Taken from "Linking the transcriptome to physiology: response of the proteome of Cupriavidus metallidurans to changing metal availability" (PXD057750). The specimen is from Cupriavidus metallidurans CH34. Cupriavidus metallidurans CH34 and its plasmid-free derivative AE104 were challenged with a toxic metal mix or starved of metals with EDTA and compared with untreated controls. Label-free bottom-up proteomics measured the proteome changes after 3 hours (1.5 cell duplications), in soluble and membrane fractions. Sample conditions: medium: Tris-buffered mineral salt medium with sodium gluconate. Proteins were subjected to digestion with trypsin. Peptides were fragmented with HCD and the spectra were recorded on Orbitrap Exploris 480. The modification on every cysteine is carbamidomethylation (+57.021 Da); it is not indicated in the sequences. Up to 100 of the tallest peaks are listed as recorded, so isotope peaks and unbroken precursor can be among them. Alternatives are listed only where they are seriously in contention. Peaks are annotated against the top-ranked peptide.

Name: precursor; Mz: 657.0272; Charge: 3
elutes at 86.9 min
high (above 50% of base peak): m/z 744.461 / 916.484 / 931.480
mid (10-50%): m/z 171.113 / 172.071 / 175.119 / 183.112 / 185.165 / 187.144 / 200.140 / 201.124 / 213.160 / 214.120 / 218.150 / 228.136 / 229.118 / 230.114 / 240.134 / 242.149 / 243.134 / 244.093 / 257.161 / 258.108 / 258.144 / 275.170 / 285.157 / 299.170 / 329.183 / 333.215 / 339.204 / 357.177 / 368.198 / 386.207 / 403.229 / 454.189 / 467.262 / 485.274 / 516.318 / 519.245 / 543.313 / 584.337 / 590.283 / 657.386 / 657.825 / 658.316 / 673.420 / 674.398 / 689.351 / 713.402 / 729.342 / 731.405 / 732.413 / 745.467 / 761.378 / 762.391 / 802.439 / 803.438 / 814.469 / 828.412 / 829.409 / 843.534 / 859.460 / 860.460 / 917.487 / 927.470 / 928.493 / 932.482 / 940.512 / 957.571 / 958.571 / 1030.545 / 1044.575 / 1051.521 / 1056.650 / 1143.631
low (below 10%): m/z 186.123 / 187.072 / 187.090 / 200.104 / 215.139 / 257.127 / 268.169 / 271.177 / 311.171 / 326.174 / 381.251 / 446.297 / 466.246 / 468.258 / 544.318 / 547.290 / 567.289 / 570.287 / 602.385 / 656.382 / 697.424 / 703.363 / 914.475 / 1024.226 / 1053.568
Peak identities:
275.170: y(2)
403.229: y(4)
516.318: y(5)
731.405: y(8)
802.439: y(9)
859.460: y(10)
916.484: y(11)
1143.631: y(13)
928.493: y(20)^2
171.113: b(2)
299.170: b(3)
386.207: b(4)
485.274: b(5)
584.337: b(6)
697.424: b(7)
940.512: b(9)
257.161: y(2)-18
258.144: y(2)-17
329.183: y(3)-17
713.402: y(8)-18
368.198: b(4)-18
467.262: b(5)-18
271.177: a(3)
228.136: internal LGG
242.149: internal IGA
285.157: internal NLG
732.413: y(8) M+1
803.438: y(9) M+1
860.460: y(10) M+1
917.487: y(11) M+1
Shortlist:
  LGQSVVIENLGGAGGTIGAQK (99%)
Elemental formula: C84H145N25O29
Calculated monoisotopic mass: 1968.0640 Da
Mass error: -2.1 ppm
Backbone bonds with an ion: 16 of 20
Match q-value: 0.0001
Protein's organism: Cupriavidus metallidurans
Observed mass: 1968.060 Da
Stretches of unproven order: G14-T16, G18-A19, Q20-K21
Likely also present: GAEVNVAAGVLSVK, 2+, precursor 657.38. Ions: b(3) 258.108, y(3) 333.215, b(4) 357.177, y(4) 446.297, b(6) 570.287, y(6) 602.385, y(7) 673.420, y(8) 744.461, y(9) 843.534, y(10) 957.571